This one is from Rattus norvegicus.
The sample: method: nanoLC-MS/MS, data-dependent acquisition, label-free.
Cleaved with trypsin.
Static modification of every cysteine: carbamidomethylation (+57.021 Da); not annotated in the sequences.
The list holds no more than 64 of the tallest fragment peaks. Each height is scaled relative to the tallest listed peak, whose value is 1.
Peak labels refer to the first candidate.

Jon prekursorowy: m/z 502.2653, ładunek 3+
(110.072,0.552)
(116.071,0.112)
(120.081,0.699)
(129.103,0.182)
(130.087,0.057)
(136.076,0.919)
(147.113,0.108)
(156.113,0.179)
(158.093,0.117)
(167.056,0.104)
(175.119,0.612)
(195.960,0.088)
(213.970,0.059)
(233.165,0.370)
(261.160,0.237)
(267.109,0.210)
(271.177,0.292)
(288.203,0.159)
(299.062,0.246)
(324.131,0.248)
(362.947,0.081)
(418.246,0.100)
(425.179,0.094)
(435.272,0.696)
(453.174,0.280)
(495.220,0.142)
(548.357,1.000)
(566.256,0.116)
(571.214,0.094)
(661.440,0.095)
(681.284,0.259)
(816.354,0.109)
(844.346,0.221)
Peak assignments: 110.072 [imm(H)], 120.081 [imm(F)], 136.076 [imm(Y)], 158.093 [y1-NH3], 175.119 [y1], 233.165 [int(LF-CO)], 261.160 [int(LF)], 267.109 [int(EH)], 271.177 [y2-NH3], 288.203 [y2], 324.131 [b3], 418.246 [y3-NH3], 425.179 [a4], 435.272 [y3], 453.174 [b4], 495.220 [int(HEID)], 548.357 [y4], 566.256 [b5], 661.440 [y5], 681.284 [b6], 816.354 [a7], 844.346 [b7]
Interpretation: GEHEIDYILFLR, very high, 99%
Formula: C70H105N17O20; Precursor mass error: +1.3 ppm; Intensity explained: 85%; Bonds covered: 9 of 11; Protein match: Isopentenyl-diphosphate Delta-isomerase 1 (Idi1, O35760); Position in protein: 145-156; Neutral mass: 1503.774 Da; Peptide ends: one end was not made by the enzyme; Order taken from the database: G1-H3